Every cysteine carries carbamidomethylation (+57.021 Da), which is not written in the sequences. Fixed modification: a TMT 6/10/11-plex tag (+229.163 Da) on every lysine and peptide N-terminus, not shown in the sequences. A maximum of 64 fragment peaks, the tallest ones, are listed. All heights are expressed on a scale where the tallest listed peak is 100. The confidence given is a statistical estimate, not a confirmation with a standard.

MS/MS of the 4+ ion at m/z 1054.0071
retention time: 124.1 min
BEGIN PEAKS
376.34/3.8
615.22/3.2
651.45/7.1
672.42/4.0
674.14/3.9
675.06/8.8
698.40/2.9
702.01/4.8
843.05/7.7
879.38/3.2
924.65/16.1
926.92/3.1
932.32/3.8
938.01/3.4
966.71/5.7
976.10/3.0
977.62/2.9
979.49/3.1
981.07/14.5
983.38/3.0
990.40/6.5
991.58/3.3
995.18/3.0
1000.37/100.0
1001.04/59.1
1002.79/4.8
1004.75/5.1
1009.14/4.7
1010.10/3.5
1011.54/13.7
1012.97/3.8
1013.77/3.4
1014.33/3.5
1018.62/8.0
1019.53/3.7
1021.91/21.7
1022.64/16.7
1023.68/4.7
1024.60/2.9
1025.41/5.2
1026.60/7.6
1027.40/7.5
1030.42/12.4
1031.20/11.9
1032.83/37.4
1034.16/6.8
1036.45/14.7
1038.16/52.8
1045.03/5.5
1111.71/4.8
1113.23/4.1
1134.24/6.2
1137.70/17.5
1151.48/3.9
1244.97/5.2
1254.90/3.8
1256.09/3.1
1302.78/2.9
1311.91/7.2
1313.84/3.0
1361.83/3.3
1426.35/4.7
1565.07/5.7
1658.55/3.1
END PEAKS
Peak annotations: y5 615.22, b9²⁺ 651.45, b4 675.06, b10²⁺ 702.01, b13²⁺ 843.05, b14²⁺ 924.65, b15²⁺ 981.07, y8 1014.33, b16²⁺ 1030.42, b21²⁺ 1311.91
Proposed peptide: VEGCRDLLETPGQYLVYNGDLVEYDADHM[+15.9949]AQLQR
Estimated confidence: very likely
Calculated monoisotopic mass: 4212.0095 Da
Matched intensity: 14%
Backbone bonds with an ion: 10 of 33
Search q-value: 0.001
Source protein: Exocyst complex component 8 (Exoc8, Q6PGF7)

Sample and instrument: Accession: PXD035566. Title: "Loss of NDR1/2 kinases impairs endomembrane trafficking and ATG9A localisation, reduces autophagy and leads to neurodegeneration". The sample analysed here came from Mus musculus. Sample conditions: strain: C57BL/6J background; material: hippocampus; time: postnatal day 20; extract: total proteome (phospho-enrichment flow-through), high-pH reversed-phase fraction; tmt mix: 5 control and 5 Ndr1/2 double knockout hippocampi; fraction: high-pH fraction 4. Protein digestion was performed with trypsin. MS instrument: Orbitrap Eclipse | fragmentation: CID. Expect fragment mass errors of up to 0.5 m/z.